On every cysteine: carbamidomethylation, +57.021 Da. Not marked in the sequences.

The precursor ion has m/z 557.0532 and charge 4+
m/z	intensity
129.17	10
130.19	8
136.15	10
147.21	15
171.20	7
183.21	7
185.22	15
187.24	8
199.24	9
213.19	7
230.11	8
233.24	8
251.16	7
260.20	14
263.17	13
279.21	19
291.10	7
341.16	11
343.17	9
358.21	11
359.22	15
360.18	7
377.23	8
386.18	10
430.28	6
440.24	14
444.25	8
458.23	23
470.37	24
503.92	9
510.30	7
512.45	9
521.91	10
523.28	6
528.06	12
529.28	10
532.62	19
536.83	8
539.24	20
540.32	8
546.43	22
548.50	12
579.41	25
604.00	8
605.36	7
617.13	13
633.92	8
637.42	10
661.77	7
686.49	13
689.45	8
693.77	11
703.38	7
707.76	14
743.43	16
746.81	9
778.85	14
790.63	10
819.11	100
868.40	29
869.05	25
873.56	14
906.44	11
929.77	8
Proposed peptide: NDM(+15.99)LVGGIRPHLYCLPILK, 0.99
Modifications: oxidation on M3; Molecular formula: C100H165N27O26S2; Error: -1.1 ppm; Cleavages seen: 13 of 18; Order taken from the database: N1-D2, I8-H11, C14-L15
Matched peaks: immonium Y (136.15), y1 (147.21), y3 2+ (187.24), b2 (230.11), y2 (260.20), b3 (377.23), y4 (470.37), y8 2+ (510.30), b11 2+ (604.00), b7 (703.38), y6 (743.43), y13 2+ (790.63), y14 2+ (819.11), y15 2+ (868.40), y7 (906.44)

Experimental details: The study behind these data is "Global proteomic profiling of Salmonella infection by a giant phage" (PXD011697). Sampled organism(s): Salmonella phage SPN3US. Sample conditions: material: cells; medium: M9CA medium with glucose. The digesting enzyme was trypsin. The mass spectrometer was Orbitrap Fusion Lumos. Expect fragment mass errors of up to 0.5 m/z.